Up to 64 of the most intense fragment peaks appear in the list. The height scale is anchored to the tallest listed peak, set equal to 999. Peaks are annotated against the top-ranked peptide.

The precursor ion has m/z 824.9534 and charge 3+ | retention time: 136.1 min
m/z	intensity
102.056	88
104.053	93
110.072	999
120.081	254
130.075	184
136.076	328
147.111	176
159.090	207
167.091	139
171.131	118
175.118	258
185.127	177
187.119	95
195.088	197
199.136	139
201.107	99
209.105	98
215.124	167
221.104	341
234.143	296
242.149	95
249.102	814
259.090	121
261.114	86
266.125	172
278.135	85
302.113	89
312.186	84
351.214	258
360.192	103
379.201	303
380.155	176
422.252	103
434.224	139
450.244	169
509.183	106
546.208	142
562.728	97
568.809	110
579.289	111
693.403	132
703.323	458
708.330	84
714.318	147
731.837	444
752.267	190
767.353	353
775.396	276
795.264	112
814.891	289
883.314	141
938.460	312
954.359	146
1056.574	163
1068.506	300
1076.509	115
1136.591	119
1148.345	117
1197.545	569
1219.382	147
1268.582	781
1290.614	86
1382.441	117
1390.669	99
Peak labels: 102.056 = Imm-E, 104.053 = Imm-M, 110.072 = Imm-H, 136.076 = Imm-Y, 147.111 = y1, 159.090 = Imm-W, 209.105 = y4-NH3(2+), 221.104 = a2, 234.143 = y2, 249.102 = b2, 266.125 = y5-H2O(2+), 434.224 = y4, 509.183 = b4, 546.208 = b9(2+), 752.267 = b6, 795.264 = b13(2+), 883.314 = b7, 954.359 = b8, 1148.345 = y9, 1219.382 = y10, 1382.441 = y11
Leading candidate: (-17.03)-QHMENEMAHYAC(+45.99)DC(+45.99)WDAESK
How sure: 0.99
Elemental formula: C100H141N27O35S6
Intensity explained: 37%
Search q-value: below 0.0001
Order not shown by the fragments: Q1-H2, M3-E4, N5-E6, C12-D13, C14-D16, A17-E18
Probable second peptide in the scan: IAGHAEEYGAETLER (2+), giving 175.118 = y1, 185.127 = b2, 242.149 = b3, 450.244 = b5, 579.289 = b6, 708.330 = b7, 775.396 = y7, 938.460 = y8

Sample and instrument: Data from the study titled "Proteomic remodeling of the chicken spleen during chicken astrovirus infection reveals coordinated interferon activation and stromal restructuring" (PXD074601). The sample originates from Gallus gallus. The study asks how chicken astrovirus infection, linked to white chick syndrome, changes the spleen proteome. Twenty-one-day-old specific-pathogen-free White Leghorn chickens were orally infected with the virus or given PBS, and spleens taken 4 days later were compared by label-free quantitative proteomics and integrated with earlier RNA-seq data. Recorded for this sample: strain: specific-pathogen-free White Leghorn; material: spleen; time: 4 days post-infection. Enzyme used for proteolysis: trypsin. Acquired on Q Exactive.